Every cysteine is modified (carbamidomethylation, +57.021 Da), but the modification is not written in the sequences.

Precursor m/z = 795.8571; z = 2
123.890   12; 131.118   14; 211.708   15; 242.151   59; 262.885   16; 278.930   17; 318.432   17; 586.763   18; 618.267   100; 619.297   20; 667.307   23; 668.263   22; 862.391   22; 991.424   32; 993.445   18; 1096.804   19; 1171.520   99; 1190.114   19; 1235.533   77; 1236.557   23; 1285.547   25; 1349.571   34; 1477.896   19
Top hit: LQNPM[Oxidation]EQDDEVTR (90%)
Calculated mass: 1589.6992 Da | Mass error: +0.3 ppm | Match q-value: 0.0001 | Taxon: Trichoplusia ni | Neutral mass: 1589.700 Da | Order not shown by the fragments: L1-Q2, P4-M5, Q7-D8, D9-R13
Interpreted peaks:
b2	242.15
y10 2+	618.27
y5	619.30
y7	862.39
y8	991.42
y10-CH4SO	1171.52
y10	1235.53
y11	1349.57

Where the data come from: Organisms in this study: Spodoptera frugiperda and Trichoplusia ni. Recorded for this sample: strain: High Five; material: cells; extract: tryptic peptides, high pH reversed-phase prefractionated; method: MaxQuant Andromeda peak list, HCD FTMS. Cleaved with trypsin. The peak lists were processed by MaxQuant, which moves fragments of known charge to their 1+ m/z.